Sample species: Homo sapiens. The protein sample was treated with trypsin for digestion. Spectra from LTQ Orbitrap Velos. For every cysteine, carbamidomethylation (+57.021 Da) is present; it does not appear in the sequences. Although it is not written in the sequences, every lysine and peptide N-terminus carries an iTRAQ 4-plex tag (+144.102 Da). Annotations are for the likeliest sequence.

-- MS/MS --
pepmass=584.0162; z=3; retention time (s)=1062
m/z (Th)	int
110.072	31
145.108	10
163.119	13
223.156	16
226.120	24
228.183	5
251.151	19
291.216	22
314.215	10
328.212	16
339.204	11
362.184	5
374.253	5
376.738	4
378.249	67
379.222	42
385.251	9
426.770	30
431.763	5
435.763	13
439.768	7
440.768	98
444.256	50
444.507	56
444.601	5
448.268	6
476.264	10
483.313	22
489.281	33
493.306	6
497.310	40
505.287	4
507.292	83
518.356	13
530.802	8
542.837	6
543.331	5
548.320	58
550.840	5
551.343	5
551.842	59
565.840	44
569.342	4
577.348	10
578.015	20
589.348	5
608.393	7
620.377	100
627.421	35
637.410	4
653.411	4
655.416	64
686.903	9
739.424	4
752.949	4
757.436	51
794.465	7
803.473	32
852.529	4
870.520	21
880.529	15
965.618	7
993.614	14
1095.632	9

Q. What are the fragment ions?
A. 291.22 = y1, 378.25 = y2, 507.29 = y3, 620.38 = y4, 757.44 = y5, 379.22 = y5^2+, 870.52 = y6, 435.76 = y6^2+, 1095.63 = y8, 548.32 = y8^2+, 752.95 = y10^2+, 518.36 = b2, 655.42 = b3, 328.21 = b3^2+, 376.74 = b4^2+, 880.53 = b5, 440.77 = b5^2+, 993.61 = b6, 497.31 = b6^2+, 565.84 = b7^2+, 686.90 = b9^2+, 489.28 = y3-H2O, 739.42 = y5-H2O, 637.41 = b3-H2O, 431.76 = b5-H2O^2+, 627.42 = a3, 852.53 = a5, 965.62 = a6, 578.02 = precursor-H2O^3+, 223.16 = internal LH-CO, 226.12 = internal PQ, 251.15 = internal LH, 339.20 = internal PQL, 476.26 = internal HPQL, 589.35 = internal PQLHI, 110.07 = immonium H, 145.11 = tag ion

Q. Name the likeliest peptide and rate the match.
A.
* TKHPQLHIESK (0.99)

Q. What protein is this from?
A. Casein kinase I isoform delta (CSNK1D, P48730), residues 44 to 54 (not unique: other genes encoding it, 1).

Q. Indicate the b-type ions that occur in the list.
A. b2, b3, b4, b5, b6, b7 and b9.